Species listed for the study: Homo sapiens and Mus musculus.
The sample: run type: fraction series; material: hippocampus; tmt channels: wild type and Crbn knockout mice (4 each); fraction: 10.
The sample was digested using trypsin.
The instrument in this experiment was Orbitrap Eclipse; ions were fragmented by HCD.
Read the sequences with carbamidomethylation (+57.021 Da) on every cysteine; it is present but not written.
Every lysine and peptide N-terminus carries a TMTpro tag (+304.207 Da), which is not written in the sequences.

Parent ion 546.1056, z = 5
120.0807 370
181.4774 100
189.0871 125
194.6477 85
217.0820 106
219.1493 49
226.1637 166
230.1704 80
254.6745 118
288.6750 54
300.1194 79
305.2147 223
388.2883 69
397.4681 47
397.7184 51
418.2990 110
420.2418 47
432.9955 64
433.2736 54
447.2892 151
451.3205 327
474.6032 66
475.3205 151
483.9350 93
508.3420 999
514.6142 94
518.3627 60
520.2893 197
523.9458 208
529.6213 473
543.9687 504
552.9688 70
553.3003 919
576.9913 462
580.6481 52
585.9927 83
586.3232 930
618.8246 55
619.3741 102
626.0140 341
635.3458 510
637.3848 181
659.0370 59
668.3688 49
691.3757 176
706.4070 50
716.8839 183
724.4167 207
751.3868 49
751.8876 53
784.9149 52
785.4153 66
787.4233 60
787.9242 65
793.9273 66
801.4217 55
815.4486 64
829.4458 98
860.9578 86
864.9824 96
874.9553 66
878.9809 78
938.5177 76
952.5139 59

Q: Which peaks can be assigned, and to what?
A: 451.32 y_1 +K, 226.16 y_1 2+, 508.34 y_2 +G, 254.67 y_2 2+, 637.38 y_3 +E, 724.42 y_4 +S, 420.24 b_1 +D, 288.68 b_2 2+ +R, 483.94 b_10 3+, 793.93 b_11 2+ +H, 529.62 b_11 3+, 829.45 b_12 2+ +A, 553.30 b_12 3+, 878.98 b_13 2+ +V, 586.32 b_13 3+, 952.51 b_14 2+ +F, 635.35 b_14 3+, 668.37 b_15 3+ +V, 619.37 y_3-H2O, 706.41 y_4-H2O, 618.82 b_8-NH3 2+, 716.88 b_10-NH3 2+, 785.42 b_11-NH3 2+, 189.09 int SE-CO, 217.08 int SE, 120.08 immonium F, 305.21 whole tag

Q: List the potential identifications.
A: DRPHEGTRPVHAVFVSEGK (99%)

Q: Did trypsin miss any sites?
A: It has none.

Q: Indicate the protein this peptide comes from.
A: Coronin-1A (Coro1a, O89053, Mus musculus), residues 215 to 233.